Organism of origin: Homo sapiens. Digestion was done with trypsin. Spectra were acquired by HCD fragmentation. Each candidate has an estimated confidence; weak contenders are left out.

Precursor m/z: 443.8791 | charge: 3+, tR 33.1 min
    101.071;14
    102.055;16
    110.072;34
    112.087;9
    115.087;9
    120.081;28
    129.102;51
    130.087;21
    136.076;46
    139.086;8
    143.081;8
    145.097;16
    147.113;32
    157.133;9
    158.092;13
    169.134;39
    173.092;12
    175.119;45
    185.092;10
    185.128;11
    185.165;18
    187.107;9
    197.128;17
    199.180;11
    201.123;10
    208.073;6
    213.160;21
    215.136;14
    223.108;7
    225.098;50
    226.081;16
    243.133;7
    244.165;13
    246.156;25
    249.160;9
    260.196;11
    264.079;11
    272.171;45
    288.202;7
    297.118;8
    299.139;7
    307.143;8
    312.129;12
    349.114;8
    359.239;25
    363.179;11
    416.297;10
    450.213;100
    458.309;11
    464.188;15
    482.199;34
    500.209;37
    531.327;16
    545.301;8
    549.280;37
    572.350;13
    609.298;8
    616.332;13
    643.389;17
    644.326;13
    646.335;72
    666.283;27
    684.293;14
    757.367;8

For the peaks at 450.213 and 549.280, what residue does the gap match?
The separation is 99.067, consistent with valine (V) at residue mass 99.068.

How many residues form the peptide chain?
13 residues long.

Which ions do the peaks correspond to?
y4+ 450.21, y6+ 646.34, b2+ 225.10, y1+ 175.12, b5+ 500.21, y5+ 549.28, b5-H2O+ 482.20, imm. H 110.07, b7-H2O+ 666.28, b7+ 684.29, y1-NH3+ 158.09, b3+ 312.13, y3+ 363.18, imm. R-NH3 112.09

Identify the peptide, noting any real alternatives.
SHSTSPSPVSMGR
How sure: 99%

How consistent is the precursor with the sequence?
Referenced to the computed m/z of 443.8787, the error is +0.9 ppm.

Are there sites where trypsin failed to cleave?
No site was missed.

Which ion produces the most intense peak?
It is y4+ at m/z 450.213: the last 4 residues (SMGR), charge 1+.

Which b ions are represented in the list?
b2, b3, b5 and b7.